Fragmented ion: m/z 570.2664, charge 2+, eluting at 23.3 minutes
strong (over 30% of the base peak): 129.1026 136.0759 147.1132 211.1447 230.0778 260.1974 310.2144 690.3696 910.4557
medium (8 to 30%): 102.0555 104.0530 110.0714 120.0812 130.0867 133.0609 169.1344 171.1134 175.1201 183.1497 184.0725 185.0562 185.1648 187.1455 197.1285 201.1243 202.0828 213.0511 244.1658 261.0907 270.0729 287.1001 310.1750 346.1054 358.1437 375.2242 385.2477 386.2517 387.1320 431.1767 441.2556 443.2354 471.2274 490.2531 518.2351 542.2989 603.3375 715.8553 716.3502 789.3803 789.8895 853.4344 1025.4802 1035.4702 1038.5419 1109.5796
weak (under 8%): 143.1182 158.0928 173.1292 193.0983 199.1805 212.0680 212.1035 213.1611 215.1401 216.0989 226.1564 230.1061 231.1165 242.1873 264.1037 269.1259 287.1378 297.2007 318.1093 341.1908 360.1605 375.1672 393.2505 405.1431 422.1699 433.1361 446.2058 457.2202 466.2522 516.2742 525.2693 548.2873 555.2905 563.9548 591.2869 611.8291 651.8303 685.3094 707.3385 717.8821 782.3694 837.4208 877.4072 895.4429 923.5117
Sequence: NDGYSLDDIK, secure, 99%
Modifications: none | Elemental formula: C48H74N12O20 | Matched intensity: 47% | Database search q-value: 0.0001 | Source protein: RNA 2'-O-methyl modification protein (NOP5/NOP56) (MMP0596, Q6LZM8) | Location: 20-29 | Taxon: Methanococcus maripaludis
Fragment ions: y1-H2O = 129.1026 | y1-NH3 = 130.0867 | imm(Y) = 136.0759 | y1 = 147.1132 | a2 = 202.0828 | b2-H2O = 212.0680 | b2-NH3 = 213.0511 | b2 = 230.0778 | y2-H2O = 242.1873 | y2 = 260.1974 | b3-NH3 = 270.0729 | b3 = 287.1001 | y3 = 375.2242 | internal-SLDD = 431.1767 | b4-NH3 = 433.1361 | y4 = 490.2531 | y5 = 603.3375 | y6 = 690.3696 | y7 = 853.4344 | y8 = 910.4557 | y9 = 1025.4802

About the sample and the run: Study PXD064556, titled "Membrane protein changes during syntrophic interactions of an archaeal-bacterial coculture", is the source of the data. Organisms in this study: Nitratidesulfovibrio vulgaris str. Hildenborough and Methanococcus maripaludis S2. The sample: treatment: monoculture; material: whole cells; medium: CCMA medium, anaerobic, 37 °C; time: stationary phase. Protein cleavage by trypsin. The instrument in this experiment was Orbitrap Exploris 480; ions were fragmented by HCD.